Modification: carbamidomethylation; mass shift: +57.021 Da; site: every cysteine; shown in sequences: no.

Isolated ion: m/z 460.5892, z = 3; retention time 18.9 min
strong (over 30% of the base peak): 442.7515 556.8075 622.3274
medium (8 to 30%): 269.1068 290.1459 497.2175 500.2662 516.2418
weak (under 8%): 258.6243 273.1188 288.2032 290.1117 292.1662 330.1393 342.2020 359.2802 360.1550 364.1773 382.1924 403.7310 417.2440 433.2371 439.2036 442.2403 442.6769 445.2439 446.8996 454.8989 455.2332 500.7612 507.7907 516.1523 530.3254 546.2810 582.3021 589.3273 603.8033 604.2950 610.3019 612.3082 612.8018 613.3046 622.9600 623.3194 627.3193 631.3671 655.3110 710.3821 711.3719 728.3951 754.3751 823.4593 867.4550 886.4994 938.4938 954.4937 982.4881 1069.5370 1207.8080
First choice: TTYKGPTTLELR (0.90)
Modifications: none | Chemical formula: C61H102N16O20 | Explained intensity: 5% | Cleavages seen: 7 of 11 | Observed mass: 1378.746 Da
Annotation:
- y2, 288.2032
- y3, 417.2440
- y9^2+, 507.7907
- y4, 530.3254
- y10^2+, 589.3273
- y5, 631.3671
- y8, 886.4994

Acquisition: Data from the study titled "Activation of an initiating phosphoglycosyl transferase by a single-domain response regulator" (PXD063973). Sample from Myxococcus xanthus DK 1622. Digest: trypsin. For these measurements the instrument was Orbitrap Exploris 480 and fragmentation was done by HCD.